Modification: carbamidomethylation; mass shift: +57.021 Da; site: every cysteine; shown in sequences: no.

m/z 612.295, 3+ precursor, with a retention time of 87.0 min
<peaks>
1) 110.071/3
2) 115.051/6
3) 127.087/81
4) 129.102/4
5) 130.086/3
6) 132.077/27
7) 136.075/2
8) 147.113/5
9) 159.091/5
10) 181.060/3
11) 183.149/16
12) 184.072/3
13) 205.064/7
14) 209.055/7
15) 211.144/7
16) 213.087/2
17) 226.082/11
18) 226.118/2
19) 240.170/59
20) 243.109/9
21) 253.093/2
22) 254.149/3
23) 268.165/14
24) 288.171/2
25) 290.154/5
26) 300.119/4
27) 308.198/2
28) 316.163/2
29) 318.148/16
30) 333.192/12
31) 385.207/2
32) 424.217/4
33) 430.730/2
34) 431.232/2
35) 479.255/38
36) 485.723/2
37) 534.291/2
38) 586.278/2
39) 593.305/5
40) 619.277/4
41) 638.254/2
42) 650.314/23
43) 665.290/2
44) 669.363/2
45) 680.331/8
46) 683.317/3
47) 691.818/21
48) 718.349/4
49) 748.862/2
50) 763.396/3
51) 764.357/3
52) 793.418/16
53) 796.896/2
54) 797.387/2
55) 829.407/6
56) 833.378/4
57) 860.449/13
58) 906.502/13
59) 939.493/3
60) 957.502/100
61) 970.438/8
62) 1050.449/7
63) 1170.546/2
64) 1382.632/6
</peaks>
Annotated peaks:
  110.071 Imm-H
  129.102 y1-H2O
  130.086 y1-NH3
  147.113 y1
  159.091 Imm-W
  226.082 b2-NH3
  243.109 b2
  316.163 y2-NH3
  333.192 y2
  485.723 y8²⁺
  619.277 y5
  691.818 y12²⁺
  718.349 y6
  796.896 y14²⁺
  833.378 y7
  970.438 y8
  1170.546 y10
  1382.632 y12
Candidates, best first:
1. NQPLPDSIHDVGNDWK 0.99
PTMs: none | Chemical formula: C80H119N23O27 | Calculated mass: 1833.8646 Da | Precursor neutral mass: 1833.863 Da

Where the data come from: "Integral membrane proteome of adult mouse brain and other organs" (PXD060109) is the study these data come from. The analysed material came from Mus musculus. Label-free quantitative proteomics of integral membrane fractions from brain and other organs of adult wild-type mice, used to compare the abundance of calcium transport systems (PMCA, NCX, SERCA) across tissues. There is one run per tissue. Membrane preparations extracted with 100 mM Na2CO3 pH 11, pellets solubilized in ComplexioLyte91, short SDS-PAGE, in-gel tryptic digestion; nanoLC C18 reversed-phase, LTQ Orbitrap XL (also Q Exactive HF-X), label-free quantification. Enzyme used for proteolysis: trypsin.